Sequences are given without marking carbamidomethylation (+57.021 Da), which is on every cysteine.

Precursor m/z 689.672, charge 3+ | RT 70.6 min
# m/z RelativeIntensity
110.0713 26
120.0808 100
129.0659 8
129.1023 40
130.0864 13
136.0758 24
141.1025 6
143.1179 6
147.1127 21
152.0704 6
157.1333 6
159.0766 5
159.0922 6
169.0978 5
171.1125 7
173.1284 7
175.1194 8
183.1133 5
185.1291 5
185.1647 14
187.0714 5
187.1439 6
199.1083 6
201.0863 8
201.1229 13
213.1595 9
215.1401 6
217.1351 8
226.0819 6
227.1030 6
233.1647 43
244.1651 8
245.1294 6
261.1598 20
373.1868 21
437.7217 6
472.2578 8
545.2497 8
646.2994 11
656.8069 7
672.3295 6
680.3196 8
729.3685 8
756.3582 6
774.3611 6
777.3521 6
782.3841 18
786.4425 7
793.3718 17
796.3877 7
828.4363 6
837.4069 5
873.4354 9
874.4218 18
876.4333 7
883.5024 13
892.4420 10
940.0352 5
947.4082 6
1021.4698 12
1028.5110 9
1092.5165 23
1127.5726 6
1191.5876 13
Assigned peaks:
147.1127  y1 +K
545.2497  y5
646.2994  y6 +T
793.3718  y7 +F
892.4420  y8 +V
1021.4698  y9 +E
1092.5165  y10 +A
1191.5876  y11 +V
782.3841  y14++ +PFQ
261.1598  b2 +FL
876.4333  b7
129.1023  y1-H2O
130.0864  y1-NH3
729.3685  y7-CH4SO
828.4363  y8-CH4SO
874.4218  y8-H2O
437.7217  y8-H2O++
837.4069  y15-H2O++
1028.5110  b9-H2O
233.1647  a2
143.1179  internal VA-CO
159.0766  internal TG
171.1125  internal VA
201.0863  internal AE
217.1351  internal PF-CO
245.1294  internal PF
373.1868  internal QPF
472.2578  internal PFQV
110.0713  immonium H
120.0808  immonium F
Ranking:
1. FLS(+27.99)QPFQVAEVFTGHM(+15.99)GK | 70%
2. FLS(+27.99)QPFQVAEVFTGH(+15.99)MGK | 15%
3. something unlisted | 15%
The site of the modification is ambiguous.

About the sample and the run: Organisms in this study: Homo sapiens and Mus musculus. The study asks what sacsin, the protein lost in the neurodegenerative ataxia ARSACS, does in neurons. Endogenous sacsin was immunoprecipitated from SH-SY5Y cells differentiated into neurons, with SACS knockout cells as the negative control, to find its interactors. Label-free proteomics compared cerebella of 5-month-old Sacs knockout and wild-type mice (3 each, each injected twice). Conditions of this sample: strain: C57BL/6; material: cerebellum; genotype: Sacs knockout; extract: whole tissue lysate (8 M urea); method: Orbitrap Exploris 480. The protein sample was treated with trypsin for digestion. Fragmentation = HCD.